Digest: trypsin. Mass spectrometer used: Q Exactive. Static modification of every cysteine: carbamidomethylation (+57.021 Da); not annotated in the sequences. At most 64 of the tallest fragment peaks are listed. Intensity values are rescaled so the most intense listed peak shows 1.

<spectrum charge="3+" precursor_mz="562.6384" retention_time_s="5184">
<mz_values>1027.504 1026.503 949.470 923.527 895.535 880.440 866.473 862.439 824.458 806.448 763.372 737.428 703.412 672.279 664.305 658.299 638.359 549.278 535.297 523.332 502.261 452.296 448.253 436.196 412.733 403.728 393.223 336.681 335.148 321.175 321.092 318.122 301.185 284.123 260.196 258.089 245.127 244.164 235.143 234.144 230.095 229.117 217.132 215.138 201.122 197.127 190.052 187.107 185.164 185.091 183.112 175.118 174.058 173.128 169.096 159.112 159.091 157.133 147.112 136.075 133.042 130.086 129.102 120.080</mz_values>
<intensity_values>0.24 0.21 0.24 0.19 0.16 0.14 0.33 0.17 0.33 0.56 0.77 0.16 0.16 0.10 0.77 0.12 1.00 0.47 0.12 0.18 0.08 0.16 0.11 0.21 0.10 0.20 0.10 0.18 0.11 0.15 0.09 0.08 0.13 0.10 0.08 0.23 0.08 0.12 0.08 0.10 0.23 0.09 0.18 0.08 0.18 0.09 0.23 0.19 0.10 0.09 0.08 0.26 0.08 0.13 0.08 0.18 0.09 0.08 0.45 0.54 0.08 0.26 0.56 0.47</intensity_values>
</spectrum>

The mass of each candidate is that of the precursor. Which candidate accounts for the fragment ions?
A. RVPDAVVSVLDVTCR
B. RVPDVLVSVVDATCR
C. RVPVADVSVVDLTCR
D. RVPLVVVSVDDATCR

Chosen: C (RVPVADVSVVDLTCR). b and y ions that find a matching peak: 11 for A, 3 for B, 15 for C and 3 for D.

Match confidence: 99%
Peaks accounted for:
120.080	b2-NH3^2
133.042	imm C(cam)
159.112	int VS-CO
169.096	int VS-H2O
175.118	y1
187.107	int VS
197.127	int VP
201.122	int DL-CO
215.138	int LT
229.117	int DL
318.122	y2-NH3
335.148	y2
403.728	b8-H2O^2
412.733	b8^2
436.196	y3
452.296	b4
523.332	b5
549.278	y4
638.359	b6
664.305	y5
737.428	b7
763.372	y6
806.448	b8-H2O
824.458	b8
862.439	y7
895.535	a9
923.527	b9
949.470	y8